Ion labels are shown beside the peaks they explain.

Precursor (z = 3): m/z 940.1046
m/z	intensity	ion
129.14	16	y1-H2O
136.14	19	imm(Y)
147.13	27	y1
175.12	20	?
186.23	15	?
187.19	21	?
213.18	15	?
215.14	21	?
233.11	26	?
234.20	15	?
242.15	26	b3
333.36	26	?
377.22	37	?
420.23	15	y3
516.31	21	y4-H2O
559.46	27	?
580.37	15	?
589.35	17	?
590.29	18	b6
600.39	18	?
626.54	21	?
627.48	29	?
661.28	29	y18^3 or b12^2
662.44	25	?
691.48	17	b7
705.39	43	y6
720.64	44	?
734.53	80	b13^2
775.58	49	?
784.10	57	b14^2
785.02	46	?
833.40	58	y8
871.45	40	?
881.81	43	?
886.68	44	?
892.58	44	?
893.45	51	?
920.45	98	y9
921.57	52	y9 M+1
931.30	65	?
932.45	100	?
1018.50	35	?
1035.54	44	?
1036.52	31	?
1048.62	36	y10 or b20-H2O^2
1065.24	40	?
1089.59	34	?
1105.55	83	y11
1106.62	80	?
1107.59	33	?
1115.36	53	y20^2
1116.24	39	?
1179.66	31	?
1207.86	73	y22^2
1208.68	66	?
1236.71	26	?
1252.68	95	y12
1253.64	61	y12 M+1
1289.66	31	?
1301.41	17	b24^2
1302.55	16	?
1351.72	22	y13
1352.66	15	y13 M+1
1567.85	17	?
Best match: SGPYGQTFRPDNFVFGQSGAGNNW[+15.9949]AK - favoured, 65%; another sequence or form - outside chance, 35%

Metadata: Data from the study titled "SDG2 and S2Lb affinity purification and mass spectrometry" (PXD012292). Derived from Arabidopsis thaliana. Sample conditions: material: seedlings; time: 10 days old. The peptides come from proteins digested with trypsin. Instrument: Orbitrap Fusion. Low-resolution MS/MS; allow 0.5 m/z on fragment masses.